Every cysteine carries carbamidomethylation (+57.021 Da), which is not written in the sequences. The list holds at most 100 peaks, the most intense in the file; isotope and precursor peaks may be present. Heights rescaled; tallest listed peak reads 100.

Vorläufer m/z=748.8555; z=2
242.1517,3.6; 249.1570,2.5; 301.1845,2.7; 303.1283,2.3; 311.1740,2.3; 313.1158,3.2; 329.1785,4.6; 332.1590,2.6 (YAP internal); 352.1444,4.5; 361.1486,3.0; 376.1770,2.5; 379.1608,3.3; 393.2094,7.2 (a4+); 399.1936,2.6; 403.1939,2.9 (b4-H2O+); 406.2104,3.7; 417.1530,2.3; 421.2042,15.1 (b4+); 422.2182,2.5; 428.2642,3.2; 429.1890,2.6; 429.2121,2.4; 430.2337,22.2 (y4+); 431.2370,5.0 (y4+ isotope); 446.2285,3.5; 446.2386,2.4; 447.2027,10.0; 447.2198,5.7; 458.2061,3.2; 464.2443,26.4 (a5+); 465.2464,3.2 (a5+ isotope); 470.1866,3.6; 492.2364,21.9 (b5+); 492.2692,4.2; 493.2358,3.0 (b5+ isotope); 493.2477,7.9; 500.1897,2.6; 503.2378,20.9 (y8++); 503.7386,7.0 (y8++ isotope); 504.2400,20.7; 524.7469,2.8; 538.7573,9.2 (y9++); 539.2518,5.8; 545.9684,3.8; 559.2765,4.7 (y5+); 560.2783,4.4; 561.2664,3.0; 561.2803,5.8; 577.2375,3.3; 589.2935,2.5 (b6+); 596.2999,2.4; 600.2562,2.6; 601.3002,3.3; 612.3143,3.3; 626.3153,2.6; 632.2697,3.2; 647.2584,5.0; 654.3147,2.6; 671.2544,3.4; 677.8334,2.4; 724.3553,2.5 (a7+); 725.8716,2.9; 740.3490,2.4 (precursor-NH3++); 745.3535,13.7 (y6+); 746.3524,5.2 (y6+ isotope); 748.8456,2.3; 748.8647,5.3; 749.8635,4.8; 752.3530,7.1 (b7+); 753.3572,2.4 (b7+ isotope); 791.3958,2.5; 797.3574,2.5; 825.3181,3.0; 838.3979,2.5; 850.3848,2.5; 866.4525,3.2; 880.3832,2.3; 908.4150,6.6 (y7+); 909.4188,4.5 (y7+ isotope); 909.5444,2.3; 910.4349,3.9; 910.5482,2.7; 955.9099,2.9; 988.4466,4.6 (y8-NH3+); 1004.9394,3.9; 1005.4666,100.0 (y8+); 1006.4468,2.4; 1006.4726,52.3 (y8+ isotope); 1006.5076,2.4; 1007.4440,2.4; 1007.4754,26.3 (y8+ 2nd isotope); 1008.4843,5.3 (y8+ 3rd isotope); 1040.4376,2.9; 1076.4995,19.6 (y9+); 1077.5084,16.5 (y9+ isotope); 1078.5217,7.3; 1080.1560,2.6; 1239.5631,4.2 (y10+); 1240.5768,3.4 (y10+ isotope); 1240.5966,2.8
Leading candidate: SGLYAPYWEPSAR
Est. probability: 0.99
Modifications: none
Precursor error: -8.8 ppm
Bond coverage: 7 of 12
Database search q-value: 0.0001
Peptide ends: one end was not made by the enzyme
Residues the ladder does not order: S1-L3, P10-R13

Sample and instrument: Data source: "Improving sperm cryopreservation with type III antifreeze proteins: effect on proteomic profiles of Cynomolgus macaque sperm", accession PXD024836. Recorded for this sample: organism: Macaca fascicularis; material: sperm. The proteins had been digested by trypsin. Note that the instrument was timsTOF Pro.